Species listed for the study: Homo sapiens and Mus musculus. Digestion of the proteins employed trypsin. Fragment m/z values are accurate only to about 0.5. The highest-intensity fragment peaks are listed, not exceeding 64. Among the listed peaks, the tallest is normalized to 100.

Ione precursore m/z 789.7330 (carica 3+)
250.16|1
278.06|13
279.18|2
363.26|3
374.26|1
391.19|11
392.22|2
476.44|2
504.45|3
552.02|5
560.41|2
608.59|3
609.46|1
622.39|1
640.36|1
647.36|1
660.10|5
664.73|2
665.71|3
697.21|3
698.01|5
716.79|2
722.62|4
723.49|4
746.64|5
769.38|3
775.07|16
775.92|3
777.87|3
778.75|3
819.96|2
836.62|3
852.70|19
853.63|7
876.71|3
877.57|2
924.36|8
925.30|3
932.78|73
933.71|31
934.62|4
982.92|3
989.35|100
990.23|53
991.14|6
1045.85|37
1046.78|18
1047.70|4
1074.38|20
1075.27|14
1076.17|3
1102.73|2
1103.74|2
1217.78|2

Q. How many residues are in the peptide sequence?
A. Residues: 19.

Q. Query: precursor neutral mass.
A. Evaluating 3 × (m/z − 1.00728) gives 2366.177 Da.

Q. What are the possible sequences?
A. {"(cam)-YGIIC(cam)MEDLIHEIYTVGKR": 0.85, "other": 0.15}

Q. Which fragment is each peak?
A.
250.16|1 [?]
278.06|13 [b2]
279.18|2 [?]
363.26|3 [a3]
374.26|1 [?]
391.19|11 [b3]
392.22|2 [b3 iso1]
476.44|2 [?]
504.45|3 [?]
552.02|5 [y9^2]
560.41|2 [?]
608.59|3 [y10^2]
609.46|1 [?]
622.39|1 [?]
640.36|1 [?]
647.36|1 [?]
660.10|5 [?]
664.73|2 [?]
665.71|3 [?]
697.21|3 [?]
698.01|5 [?]
716.79|2 [?]
722.62|4 [y12^2]
723.49|4 [?]
746.64|5 [?]
769.38|3 [?]
775.07|16 [?]
775.92|3 [?]
777.87|3 [y13-H2O^2]
778.75|3 [?]
819.96|2 [?]
836.62|3 [y7]
852.70|19 [y14^2]
853.63|7 [?]
876.71|3 [?]
877.57|2 [?]
924.36|8 [b7]
925.30|3 [b7 iso1]
932.78|73 [y15^2]
933.71|31 [?]
934.62|4 [?]
982.92|3 [?]
989.35|100 [y16^2]
990.23|53 [?]
991.14|6 [?]
1045.85|37 [y17^2]
1046.78|18 [?]
1047.70|4 [?]
1074.38|20 [y18^2]
1075.27|14 [?]
1076.17|3 [?]
1102.73|2 [y9]
1103.74|2 [y9 iso1]
1217.78|2 [?]

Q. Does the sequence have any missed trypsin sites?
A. Missed after K18; count 1.

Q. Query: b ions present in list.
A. b2, b3 and b7.

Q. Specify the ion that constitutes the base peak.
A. That's y16^2 at m/z 989.35, in other words the last 16 residues (ICMEDLIHEIYTVGKR), charge 2+.

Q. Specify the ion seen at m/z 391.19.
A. The peak at m/z 391.19 belongs to b3, i.e. the first 3 residues (YGI), charge 1+.